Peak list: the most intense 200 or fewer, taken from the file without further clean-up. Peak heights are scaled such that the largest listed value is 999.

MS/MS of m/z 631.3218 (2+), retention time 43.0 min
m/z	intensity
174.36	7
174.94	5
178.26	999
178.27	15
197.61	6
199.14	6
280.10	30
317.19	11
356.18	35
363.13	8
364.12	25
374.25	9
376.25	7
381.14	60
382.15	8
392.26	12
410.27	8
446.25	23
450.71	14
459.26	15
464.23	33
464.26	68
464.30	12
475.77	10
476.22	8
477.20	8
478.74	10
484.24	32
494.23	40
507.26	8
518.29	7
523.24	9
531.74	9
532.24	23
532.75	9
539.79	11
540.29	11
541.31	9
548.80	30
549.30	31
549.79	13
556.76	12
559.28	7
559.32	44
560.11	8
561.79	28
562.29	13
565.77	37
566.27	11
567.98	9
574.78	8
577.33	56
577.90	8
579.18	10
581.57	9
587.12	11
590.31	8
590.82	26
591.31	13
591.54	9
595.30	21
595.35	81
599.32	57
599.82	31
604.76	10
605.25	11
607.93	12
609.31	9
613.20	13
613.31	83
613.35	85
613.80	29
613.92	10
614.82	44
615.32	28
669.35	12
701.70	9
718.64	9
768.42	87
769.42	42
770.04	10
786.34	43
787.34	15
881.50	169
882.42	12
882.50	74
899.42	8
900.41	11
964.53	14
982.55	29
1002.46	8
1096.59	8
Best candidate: IRFDHVITNM(+15.99) (confidence 99%)
Modifications: oxidation on M10; Formula: C55H88N16O16S; Calculated mass: 1260.6285 Da; Precursor mass error: +0.4 ppm; Share of listed intensity explained: 26%; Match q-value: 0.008; Observed mass: 1260.629 Da; Residues the ladder does not order: R2-H5
Fragment assignments: b7 at 881.50 | b6 at 768.42 | b7 isotope at 882.50 | y3 at 381.14 | p-CH4SO^2+ at 599.32 | b6 isotope at 769.42 | y4 at 494.23 | y9-H2O^2+ at 565.77 | p-CH4SO^2+ isotope at 599.82 | b9^2+ at 548.80 | y2 at 280.10 | b8 at 982.55 | y3-NH3 at 364.12 | b8-H2O at 964.53 | b5 at 669.35 | b9-NH3^2+ at 540.29 | y9-H2O^2+ isotope at 566.27 | b9-H2O^2+ at 539.79 | y9^2+ at 574.78 | y4-H2O at 476.22 | y4-NH3 at 477.20 | y3-H2O at 363.13 | y3 isotope at 382.15 | b9 at 1096.59

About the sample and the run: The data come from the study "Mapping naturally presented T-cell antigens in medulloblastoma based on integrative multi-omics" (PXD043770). Origin (species): Homo sapiens. Sample conditions: material: brain tumor tissue; clinical group: medulloblastoma; extract: HLA class I immunoprecipitation (W6/32). Prep note: protease digestion skipped. MS/MS on Orbitrap Fusion Lumos, fragmentation by CID.